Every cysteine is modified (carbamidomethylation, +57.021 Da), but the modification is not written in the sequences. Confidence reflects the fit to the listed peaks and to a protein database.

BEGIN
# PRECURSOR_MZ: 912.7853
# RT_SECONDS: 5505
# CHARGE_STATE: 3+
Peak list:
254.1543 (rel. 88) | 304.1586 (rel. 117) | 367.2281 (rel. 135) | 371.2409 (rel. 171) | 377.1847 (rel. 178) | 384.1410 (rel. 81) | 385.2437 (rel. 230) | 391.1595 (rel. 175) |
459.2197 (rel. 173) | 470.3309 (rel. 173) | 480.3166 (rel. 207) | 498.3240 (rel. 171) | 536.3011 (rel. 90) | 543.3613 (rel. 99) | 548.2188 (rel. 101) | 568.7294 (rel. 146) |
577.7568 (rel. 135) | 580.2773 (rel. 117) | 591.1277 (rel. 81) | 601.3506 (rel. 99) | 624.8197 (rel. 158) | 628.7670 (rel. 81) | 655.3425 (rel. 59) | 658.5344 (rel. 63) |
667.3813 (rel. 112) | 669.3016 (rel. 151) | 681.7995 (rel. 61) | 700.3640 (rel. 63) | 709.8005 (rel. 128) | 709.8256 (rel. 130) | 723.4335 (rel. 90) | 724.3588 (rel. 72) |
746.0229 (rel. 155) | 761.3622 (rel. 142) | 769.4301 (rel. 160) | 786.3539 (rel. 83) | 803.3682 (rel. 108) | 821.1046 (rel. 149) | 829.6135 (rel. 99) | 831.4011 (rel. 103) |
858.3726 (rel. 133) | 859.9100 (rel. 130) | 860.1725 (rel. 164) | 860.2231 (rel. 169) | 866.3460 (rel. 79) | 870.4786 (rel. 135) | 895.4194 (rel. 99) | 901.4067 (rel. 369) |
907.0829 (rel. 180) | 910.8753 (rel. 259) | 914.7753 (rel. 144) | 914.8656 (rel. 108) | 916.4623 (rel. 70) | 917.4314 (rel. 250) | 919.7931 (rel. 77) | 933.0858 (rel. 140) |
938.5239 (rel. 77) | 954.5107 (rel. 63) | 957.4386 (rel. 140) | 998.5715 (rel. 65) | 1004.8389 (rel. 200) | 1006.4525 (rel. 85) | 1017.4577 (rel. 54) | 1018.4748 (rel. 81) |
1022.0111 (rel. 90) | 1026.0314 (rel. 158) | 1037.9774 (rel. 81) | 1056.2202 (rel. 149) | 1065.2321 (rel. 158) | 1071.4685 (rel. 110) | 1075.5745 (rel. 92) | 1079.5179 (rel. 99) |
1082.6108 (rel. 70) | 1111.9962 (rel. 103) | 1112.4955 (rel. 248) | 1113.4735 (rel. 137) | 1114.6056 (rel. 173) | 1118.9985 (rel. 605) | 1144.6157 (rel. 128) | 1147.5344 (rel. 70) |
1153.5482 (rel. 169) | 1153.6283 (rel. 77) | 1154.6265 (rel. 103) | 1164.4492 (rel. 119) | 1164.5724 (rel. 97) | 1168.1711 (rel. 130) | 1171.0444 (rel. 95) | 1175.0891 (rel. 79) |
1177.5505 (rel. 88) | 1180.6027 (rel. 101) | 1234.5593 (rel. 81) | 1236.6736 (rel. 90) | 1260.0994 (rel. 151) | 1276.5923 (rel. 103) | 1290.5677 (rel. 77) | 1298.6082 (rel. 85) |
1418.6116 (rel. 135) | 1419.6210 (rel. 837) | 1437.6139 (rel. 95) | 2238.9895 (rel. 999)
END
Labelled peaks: [(304.1586, "y2+ +ER"), (917.4314, "y8+"), (459.2197, "y8++"), (1018.4748, "y9+ +T"), (1147.5344, "y10+ +E"), (1234.5593, "y11+ +S"), (1071.4685, "y18++"), (2238.9895, "y19+ +P"), (385.2437, "b4+"), (498.3240, "b5+ +L"), (723.4335, "b7+ +PQ"), (1260.0994, "y22-NH3++"), (254.1543, "b3-H2O+"), (367.2281, "b4-H2O+"), (480.3166, "b5-H2O+"), (470.3309, "a5+")]
Candidates, best first:
* SIALLPQEGIM[+15.9949]FWSETGDEAQIER: 85%
* something else: 15%
Modified residues: oxidation on M11; Calculated mass: 2735.3112 Da; Intensity explained: 22%; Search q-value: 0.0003

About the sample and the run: Proteins were proteolysed with trypsin. Instrument: timsTOF Pro.